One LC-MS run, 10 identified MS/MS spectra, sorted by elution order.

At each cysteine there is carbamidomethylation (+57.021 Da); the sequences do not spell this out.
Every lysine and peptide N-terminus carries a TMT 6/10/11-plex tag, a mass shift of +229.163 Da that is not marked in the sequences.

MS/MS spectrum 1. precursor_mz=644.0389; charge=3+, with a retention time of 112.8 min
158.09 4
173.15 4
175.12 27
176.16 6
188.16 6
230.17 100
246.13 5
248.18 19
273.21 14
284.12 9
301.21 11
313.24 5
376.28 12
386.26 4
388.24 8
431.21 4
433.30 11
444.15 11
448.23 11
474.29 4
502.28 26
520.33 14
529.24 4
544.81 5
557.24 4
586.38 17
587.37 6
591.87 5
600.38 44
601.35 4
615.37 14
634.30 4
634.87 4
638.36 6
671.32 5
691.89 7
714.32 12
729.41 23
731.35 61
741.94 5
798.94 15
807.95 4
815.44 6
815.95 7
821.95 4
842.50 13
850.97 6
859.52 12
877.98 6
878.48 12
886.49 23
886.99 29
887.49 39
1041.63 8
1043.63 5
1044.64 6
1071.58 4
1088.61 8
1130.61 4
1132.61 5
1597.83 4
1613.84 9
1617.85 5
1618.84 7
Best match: ASNLNLKPGECLR
Certainty: 0.99
Elemental formula: C77[13C]8H146N22[15N]2O24S
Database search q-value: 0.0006
Taxon: Homo sapiens
Assignments:
175.12	y1
448.23	y3
634.30	y5
731.35	y6
1088.61	y7
544.81	y7 2+
601.35	y8 2+
815.44	y12 2+
301.21	b1
388.24	b2
502.28	b3
615.37	b4
729.41	b5
842.50	b6
600.38	b7 2+
741.94	b10 2+
821.95	b11 2+
158.09	y1-NH3
431.21	y3-NH3
714.32	y6-NH3
1071.58	y7-NH3
591.87	b7-NH3 2+
273.21	a1
474.29	a3
587.37	a4
638.36	precursor-NH3 3+
284.12	int PGE
444.15	int PGEC
557.24	int PGECL
230.17	intact tag
815.95	y12 2+ iso1

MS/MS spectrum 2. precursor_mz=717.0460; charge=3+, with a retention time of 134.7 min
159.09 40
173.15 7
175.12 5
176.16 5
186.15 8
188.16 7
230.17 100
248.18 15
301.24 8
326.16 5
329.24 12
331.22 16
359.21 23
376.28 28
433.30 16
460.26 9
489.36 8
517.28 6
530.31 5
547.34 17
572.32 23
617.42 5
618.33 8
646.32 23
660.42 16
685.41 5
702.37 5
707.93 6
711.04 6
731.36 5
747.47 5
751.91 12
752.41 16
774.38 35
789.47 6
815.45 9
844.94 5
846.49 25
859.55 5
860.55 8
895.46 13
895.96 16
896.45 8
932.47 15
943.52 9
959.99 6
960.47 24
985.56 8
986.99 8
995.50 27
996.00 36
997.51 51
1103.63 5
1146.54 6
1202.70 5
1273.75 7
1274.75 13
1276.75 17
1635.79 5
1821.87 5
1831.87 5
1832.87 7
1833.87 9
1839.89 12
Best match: ETGEAGWWRGELNGK with an M+1 precursor
Certainty: 0.99
Elemental formula: C90[13C]8H148N24[15N]2O28
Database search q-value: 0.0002
Taxon: Homo sapiens
Assignments:
376.28	y1
433.30	y2
547.34	y3
660.42	y4
789.47	y5
846.49	y6
751.91	y11 2+
844.94	y13 2+
895.46	y14 2+
359.21	b1
460.26	b2
517.28	b3
646.32	b4
774.38	b6
960.47	b7
1146.54	b8
530.31	y3-NH3
985.56	y7-NH3
331.22	a1
618.33	a4
932.47	a7
711.04	precursor-NH3 3+
159.09	Imm-W
230.17	intact tag
752.41	y11 2+ iso1
895.96	y14 2+ iso1

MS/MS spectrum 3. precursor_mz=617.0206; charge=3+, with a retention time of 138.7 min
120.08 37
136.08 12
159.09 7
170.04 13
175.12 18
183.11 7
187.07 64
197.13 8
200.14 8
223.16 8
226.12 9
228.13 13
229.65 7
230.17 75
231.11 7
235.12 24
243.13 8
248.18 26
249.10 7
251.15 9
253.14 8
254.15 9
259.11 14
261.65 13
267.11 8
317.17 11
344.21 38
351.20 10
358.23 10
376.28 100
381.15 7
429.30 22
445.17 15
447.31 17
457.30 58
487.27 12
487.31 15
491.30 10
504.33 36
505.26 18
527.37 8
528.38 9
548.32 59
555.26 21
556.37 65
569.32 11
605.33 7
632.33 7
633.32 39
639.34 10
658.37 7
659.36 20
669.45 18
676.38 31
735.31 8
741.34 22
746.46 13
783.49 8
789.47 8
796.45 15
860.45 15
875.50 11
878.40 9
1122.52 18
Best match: AGM[+15.9949]QLNLEELQK with an M+1 precursor
Certainty: 0.90
Elemental formula: C74[13C]8H140N18[15N]2O25S
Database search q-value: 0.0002
Taxon: Homo sapiens
Assignments:
376.28	y1
504.33	y2
746.46	y4
875.50	y5
358.23	b2
505.26	b3
633.32	b4
860.45	b6
487.31	y2-NH3
569.32	b4-CH4SO
796.45	b6-CH4SO
605.33	a4
230.17	intact tag

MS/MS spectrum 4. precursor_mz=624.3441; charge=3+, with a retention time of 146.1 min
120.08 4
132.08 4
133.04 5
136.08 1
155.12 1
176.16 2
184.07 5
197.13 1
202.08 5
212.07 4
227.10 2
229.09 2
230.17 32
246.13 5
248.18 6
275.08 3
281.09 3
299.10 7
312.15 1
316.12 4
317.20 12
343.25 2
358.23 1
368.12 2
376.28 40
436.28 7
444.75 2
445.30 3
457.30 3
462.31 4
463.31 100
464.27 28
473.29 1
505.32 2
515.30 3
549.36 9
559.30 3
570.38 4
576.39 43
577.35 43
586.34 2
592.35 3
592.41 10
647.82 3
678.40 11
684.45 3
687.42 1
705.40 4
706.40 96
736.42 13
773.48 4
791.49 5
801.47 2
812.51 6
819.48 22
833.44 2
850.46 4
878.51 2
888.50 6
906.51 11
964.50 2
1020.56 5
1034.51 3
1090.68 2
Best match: SFIEISNNCLSK with an M+1 precursor
Certainty: 0.99
Elemental formula: C76[13C]8H138N18[15N]2O25S
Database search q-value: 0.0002
Assignments:
376.28	y1
463.31	y2
576.39	y3
736.42	y4
850.46	y5
317.20	b1
464.27	b2
577.35	b3
706.40	b4
819.48	b5
906.51	b6
1020.56	b7
445.30	y2-H2O
833.44	y5-NH3
1034.51	y7-NH3
801.47	b5-H2O
888.50	b6-H2O
436.28	a2
549.36	a3
678.40	a4
791.49	a5
878.51	a6
184.07	int SN-H2O
202.08	int SN
229.09	int NN
275.08	int NC
316.12	int SNN
120.08	Imm-F
133.04	Imm-C(cam)
230.17	intact tag

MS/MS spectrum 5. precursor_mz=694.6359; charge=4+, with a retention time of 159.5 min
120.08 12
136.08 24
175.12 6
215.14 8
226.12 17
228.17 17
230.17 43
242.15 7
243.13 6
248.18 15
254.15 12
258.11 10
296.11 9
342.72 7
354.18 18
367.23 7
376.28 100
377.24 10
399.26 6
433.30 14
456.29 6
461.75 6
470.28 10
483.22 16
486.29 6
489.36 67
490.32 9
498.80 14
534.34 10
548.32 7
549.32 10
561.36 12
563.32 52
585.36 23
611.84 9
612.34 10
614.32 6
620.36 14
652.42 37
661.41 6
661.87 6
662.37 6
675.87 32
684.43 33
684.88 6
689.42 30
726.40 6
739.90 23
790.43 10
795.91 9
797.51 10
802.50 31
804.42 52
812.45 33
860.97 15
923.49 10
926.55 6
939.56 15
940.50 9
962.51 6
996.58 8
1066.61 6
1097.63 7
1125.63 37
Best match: FLAQLHGEPQQELLQCYLK with an M+2 precursor
Certainty: 0.99
Elemental formula: C121[13C]8H203N29[15N]2O34S
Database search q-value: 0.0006
Taxon: Homo sapiens
Assignments:
376.28	y1
489.36	y2
652.42	y3
812.45	y4
377.24	b1
490.32	b2
561.36	b3
689.42	b4
802.50	b5
939.56	b6
470.28	b6 2+
996.58	b7
498.80	b7 2+
1125.63	b8
563.32	b8 2+
611.84	b9 2+
675.87	b10 2+
739.90	b11 2+
804.42	b12 2+
860.97	b13 2+
923.49	y5-NH3
795.91	b12-NH3 2+
1097.63	a8
215.14	int EL-CO
226.12	int PQ
242.15	int QL
243.13	int EL
258.11	int QE
354.18	int PQQ
483.22	int EPQQ
120.08	Imm-F
136.08	Imm-Y
230.17	intact tag
612.34	b9 2+ iso1

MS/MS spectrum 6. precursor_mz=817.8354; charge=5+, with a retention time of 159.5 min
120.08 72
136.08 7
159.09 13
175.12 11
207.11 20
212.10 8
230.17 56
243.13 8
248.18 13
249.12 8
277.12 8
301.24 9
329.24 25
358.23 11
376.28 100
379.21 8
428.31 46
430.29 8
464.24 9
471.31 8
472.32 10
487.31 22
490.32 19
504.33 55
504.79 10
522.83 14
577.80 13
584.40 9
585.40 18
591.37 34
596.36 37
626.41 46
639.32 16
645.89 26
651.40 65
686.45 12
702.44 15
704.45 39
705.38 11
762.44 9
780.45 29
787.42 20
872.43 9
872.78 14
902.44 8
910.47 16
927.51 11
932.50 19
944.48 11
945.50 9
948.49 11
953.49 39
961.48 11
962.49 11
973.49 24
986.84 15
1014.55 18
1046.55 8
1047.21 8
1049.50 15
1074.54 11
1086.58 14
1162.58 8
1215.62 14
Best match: VVPTPNNGSTELVALHRNEGEDGLEVLSFEFQK with an M+1 precursor
Certainty: 0.85
Not ruled out: another sequence or form (confidence 0.15)
Elemental formula: C175[13C]8H289N45[15N]2O58
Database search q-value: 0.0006
Taxon: Homo sapiens
Assignments:
376.28	y1
504.33	y2
651.40	y3
780.45	y4
927.51	y5
1014.55	y6
329.24	b1
428.31	b2
626.41	b4
872.78	b23 3+
910.47	b24 3+
953.49	b25 3+
487.31	y2-NH3
762.44	y4-H2O
301.24	a1
212.10	int PN
243.13	int EL
249.12	int FE-CO
277.12	int FE
120.08	Imm-F
230.17	intact tag

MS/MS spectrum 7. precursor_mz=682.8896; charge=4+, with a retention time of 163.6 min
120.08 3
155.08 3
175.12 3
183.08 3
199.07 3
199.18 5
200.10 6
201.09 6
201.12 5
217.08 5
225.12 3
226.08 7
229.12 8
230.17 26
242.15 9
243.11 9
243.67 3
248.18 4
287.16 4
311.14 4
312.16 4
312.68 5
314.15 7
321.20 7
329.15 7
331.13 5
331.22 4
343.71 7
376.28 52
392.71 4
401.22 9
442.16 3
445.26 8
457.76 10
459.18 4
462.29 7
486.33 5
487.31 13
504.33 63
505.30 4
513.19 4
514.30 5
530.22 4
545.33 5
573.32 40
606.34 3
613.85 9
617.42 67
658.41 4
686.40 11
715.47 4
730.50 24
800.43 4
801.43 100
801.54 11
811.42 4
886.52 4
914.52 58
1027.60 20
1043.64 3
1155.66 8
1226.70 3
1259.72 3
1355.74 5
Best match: TNQIDLLQAEISENQAIIQK with an M+1 precursor
Certainty: 0.99
Elemental formula: C113[13C]8H205N29[15N]2O39
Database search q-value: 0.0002
Taxon: Homo sapiens
Assignments:
376.28	y1
504.33	y2
617.42	y3
730.50	y4
801.54	y5
1043.64	y7
1259.72	y9
331.22	b1
445.26	b2
573.32	b3
686.40	b4
801.43	b5
914.52	b6
1027.60	b7
1155.66	b8
1226.70	b9
1355.74	b10
486.33	y2-H2O
487.31	y2-NH3
545.33	a3
658.41	a4
886.52	a6
183.08	int AE-H2O
199.07	int SE-H2O
200.10	int QA
201.09	int AE
201.12	int IS
217.08	int SE
229.12	int ID
242.15	int QI
243.11	int NQ
311.14	int QAE-H2O
314.15	int NQA
329.15	int QAE
331.13	int SEN
459.18	int SENQ
230.17	intact tag

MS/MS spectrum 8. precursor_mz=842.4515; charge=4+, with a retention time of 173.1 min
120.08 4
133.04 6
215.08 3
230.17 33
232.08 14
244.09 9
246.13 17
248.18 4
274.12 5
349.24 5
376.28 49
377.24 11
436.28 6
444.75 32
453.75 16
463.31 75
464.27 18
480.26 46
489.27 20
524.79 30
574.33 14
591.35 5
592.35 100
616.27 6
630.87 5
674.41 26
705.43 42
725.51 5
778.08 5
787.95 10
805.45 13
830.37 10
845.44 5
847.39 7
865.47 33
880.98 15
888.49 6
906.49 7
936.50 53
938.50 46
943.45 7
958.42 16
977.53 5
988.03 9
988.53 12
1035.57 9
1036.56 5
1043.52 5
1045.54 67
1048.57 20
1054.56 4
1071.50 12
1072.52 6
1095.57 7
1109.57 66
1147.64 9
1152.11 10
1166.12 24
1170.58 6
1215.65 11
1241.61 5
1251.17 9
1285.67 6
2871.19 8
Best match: FSPLMTAAVLGTRGEDVDQLVACIESK with an M+1 precursor
Certainty: 0.99
Elemental formula: C141[13C]8H247N35[15N]2O46S2
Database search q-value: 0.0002
Taxon: Homo sapiens
Assignments:
376.28	y1
463.31	y2
592.35	y3
705.43	y4
865.47	y5
936.50	y6
1035.57	y7
377.24	b1
464.27	b2
674.41	b4
805.45	b5
906.49	b6
977.53	b7
1048.57	b8
1147.64	b9
787.95	b13 2+
880.98	b15 2+
938.50	b16 2+
988.03	b17 2+
1045.54	b18 2+
1109.57	b19 2+
1166.12	b20 2+
1215.65	b21 2+
1251.17	b22 2+
888.49	b6-H2O
349.24	a1
436.28	a2
232.08	int AC
244.09	int DQ
246.13	int CI-CO
274.12	int CI
120.08	Imm-F
133.04	Imm-C(cam)
230.17	intact tag
988.53	b17 2+ iso1

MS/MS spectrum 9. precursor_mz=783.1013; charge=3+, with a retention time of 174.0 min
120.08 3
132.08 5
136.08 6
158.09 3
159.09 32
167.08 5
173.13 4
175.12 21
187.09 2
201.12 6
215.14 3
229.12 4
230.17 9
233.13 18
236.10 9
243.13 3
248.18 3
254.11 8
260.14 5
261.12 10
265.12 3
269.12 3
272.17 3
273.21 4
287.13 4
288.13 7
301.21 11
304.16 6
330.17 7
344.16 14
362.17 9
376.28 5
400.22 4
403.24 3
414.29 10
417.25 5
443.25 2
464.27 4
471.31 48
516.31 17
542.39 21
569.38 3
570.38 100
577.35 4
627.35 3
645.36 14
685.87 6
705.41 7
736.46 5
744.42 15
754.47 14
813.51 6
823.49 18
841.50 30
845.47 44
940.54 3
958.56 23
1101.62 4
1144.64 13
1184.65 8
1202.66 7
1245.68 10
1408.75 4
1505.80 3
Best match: ALGVPSSPYTWLTVEVLER with an M+1 precursor
Certainty: 0.99
Elemental formula: C106[13C]4H173N24[15N]O31
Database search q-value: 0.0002
Taxon: Homo sapiens
Assignments:
175.12	y1
304.16	y2
417.25	y3
516.31	y4
645.36	y5
744.42	y6
845.47	y7
958.56	y8
1144.64	y9
1245.68	y10
1408.75	y11
1505.80	y12
301.21	b1
414.29	b2
471.31	b3
570.38	b4
754.47	b6
841.50	b7
1101.62	b9
1202.66	b10
158.09	y1-NH3
287.13	y2-NH3
400.22	y3-NH3
627.35	y5-H2O
940.54	y8-H2O
736.46	b6-H2O
823.49	b7-H2O
1184.65	b10-H2O
273.21	a1
542.39	a4
813.51	a7
173.13	int TV-CO
201.12	int TV
215.14	int LT
229.12	int VE
233.13	int PY-CO
243.13	int LE
260.14	int TW-CO
261.12	int PY
265.12	int YT
288.13	int TW
330.17	int TVE
344.16	int PYT-H2O
362.17	int PYT
443.25	int LTVE
136.08	Imm-Y
159.09	Imm-W
230.17	intact tag

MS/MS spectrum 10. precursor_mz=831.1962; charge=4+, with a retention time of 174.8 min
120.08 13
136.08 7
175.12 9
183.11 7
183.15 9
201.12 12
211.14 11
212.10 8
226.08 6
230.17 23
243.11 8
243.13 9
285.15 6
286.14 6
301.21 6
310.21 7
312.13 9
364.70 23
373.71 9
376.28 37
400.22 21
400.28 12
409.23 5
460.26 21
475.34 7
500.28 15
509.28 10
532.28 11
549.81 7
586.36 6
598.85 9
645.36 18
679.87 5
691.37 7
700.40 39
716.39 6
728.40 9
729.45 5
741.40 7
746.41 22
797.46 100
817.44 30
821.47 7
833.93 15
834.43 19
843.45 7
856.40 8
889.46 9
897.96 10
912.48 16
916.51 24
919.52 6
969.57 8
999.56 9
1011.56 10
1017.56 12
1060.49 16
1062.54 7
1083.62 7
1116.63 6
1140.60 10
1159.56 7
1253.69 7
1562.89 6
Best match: AVWNVLGNLSEIQGEVLSFDGNRTDK with an M+2 precursor
Certainty: 0.90
Elemental formula: C141[13C]8H237N37[15N]2O46
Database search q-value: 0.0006
Taxon: Homo sapiens
Assignments:
376.28	y1
919.52	y6
460.26	y6 2+
691.37	y10 2+
833.93	y13 2+
897.96	y14 2+
1062.54	y17 2+
301.21	b1
400.28	b2
700.40	b4
969.57	b7
1083.62	b8
285.15	int LGN
286.14	int GEV
120.08	Imm-F
230.17	intact tag
834.43	y13 2+ iso1

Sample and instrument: Sample origin: Homo sapiens. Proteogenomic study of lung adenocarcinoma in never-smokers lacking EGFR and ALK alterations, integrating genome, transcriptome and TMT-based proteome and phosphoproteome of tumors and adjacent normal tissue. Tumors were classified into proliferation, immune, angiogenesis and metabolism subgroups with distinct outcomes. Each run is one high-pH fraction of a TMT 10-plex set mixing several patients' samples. Proteins were digested with trypsin. Peptides were fragmented with HCD and the spectra were recorded on Q Exactive.